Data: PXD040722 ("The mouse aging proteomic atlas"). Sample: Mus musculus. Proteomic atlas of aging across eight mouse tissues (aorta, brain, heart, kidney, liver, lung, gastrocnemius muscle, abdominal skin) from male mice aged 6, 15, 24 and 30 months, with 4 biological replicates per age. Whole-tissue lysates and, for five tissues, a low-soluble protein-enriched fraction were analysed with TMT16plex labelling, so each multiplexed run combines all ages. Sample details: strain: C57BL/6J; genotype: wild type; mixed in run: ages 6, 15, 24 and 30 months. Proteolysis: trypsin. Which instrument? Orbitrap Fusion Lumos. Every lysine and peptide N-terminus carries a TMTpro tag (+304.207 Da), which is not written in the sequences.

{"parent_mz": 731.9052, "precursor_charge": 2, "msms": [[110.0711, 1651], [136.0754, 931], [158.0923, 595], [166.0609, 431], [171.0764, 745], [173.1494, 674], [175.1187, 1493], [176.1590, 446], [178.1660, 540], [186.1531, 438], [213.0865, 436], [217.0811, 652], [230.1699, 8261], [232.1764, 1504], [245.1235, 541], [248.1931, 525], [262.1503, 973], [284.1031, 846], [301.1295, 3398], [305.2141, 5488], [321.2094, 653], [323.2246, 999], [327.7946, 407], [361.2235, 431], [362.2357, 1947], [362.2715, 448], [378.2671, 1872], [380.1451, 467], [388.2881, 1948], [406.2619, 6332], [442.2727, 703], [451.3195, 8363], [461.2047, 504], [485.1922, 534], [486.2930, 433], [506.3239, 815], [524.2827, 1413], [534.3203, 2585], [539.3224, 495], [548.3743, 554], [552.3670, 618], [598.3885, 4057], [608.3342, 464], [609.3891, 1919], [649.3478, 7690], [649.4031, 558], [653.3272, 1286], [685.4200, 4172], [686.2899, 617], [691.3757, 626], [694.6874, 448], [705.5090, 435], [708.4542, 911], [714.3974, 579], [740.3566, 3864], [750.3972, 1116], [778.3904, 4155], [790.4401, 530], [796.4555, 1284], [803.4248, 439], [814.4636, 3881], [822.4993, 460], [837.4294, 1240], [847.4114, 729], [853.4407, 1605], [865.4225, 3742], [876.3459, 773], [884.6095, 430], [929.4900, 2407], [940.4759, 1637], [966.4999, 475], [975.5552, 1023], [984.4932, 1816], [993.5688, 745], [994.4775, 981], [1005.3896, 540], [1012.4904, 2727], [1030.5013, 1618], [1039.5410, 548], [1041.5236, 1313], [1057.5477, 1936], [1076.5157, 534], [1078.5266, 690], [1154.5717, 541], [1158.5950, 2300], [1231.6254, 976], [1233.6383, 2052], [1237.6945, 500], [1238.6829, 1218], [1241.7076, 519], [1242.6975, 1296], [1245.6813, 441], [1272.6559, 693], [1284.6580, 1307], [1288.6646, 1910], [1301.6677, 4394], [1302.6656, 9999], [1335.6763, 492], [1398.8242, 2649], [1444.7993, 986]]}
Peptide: TQDESFK, probability 99%
Modifications: only the fixed ones; Chemical formula: C52[13C]14H105N11[15N]4O21; Calculated monoisotopic mass: 1461.7961 Da; Intensity explained: 42%; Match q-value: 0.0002; From protein: Nesprin-1 (Syne1, Q6ZWR6); Location: 2802-2808; Species: Mus musculus
Annotation: whole tag = 305.2141, a1 = 378.2671, b1 = 406.2619, y1 = 451.3195, a2 = 506.3239, b2 = 534.3203, y2 = 598.3885, b3 = 649.3478, y3 = 685.4200, a4 = 750.3972, b4 = 778.3904, y4-H2O = 796.4555, y4 = 814.4636, a5 = 837.4294, b5-H2O = 847.4114, b5 = 865.4225, y5 = 929.4900, a6 = 984.4932, b6-H2O = 994.4775, b6 = 1012.4904, y6-H2O = 1039.5410, y6 = 1057.5477